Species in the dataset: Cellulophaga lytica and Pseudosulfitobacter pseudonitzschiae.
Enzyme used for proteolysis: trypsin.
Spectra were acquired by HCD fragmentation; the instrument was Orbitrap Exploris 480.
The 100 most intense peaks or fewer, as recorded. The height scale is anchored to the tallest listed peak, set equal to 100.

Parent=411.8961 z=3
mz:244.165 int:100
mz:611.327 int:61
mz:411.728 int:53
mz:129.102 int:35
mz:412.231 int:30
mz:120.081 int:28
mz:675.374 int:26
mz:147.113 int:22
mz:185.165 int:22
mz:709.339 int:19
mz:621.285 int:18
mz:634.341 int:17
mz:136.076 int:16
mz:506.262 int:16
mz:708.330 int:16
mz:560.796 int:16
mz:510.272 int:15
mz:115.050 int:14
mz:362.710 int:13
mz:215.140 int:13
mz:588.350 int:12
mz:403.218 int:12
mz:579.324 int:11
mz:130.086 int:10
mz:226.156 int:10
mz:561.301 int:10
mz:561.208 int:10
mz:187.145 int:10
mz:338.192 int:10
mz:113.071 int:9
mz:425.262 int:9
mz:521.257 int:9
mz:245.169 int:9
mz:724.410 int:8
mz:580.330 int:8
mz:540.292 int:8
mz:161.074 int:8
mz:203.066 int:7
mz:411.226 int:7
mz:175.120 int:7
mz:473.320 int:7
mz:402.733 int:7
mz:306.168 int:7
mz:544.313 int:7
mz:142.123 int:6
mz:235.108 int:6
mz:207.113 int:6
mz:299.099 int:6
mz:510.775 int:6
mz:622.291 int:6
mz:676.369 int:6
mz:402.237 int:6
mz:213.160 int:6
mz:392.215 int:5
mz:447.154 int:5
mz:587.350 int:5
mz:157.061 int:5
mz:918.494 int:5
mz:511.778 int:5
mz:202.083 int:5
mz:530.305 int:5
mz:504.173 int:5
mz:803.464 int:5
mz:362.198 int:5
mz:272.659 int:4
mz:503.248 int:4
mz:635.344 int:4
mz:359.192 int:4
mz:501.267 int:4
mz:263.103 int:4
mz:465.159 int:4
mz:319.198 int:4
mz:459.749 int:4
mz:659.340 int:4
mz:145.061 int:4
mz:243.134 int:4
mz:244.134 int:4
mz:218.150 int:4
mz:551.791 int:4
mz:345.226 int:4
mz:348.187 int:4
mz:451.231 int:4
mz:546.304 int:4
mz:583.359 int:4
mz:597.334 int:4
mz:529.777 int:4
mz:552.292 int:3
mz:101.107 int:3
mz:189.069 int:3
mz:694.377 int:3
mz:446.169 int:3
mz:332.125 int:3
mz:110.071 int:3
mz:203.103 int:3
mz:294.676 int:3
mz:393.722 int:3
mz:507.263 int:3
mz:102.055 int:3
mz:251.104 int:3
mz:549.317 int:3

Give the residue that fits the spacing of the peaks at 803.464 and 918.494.
For a gap of 115.030, the match is aspartate (D), with residue mass 115.027.

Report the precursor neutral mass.
Applying (m/z − 1.00728) × 3 yields 1232.666 Da.

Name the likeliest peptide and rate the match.
LTTDKDQLTAK, almost certain, 99%

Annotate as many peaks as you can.
147.11 y1, 218.15 y2, 319.20 y3, 675.37 y6, 338.19 y6²⁺, 803.46 y7, 402.24 y7²⁺, 918.49 y8, 459.75 y8²⁺, 510.27 y9²⁺, 560.80 y10²⁺, 215.14 b2, 129.10 y1-H2O, 130.09 y1-NH3, 393.72 y7-NH3²⁺, 451.23 y8-NH3²⁺, 501.27 y9-H2O²⁺, 551.79 y10-H2O²⁺, 187.15 a2, 101.11 imm K, 510.78 y9²⁺ iso1, 552.29 y10-H2O²⁺ iso1, 561.30 y10²⁺ iso1
Further peaks fit a co-eluting peptide: GGSDFDPK (2+), giving 115.05 b2, 202.08 b3, 244.17 y2, 359.19 y3, 506.26 y4, 621.29 y5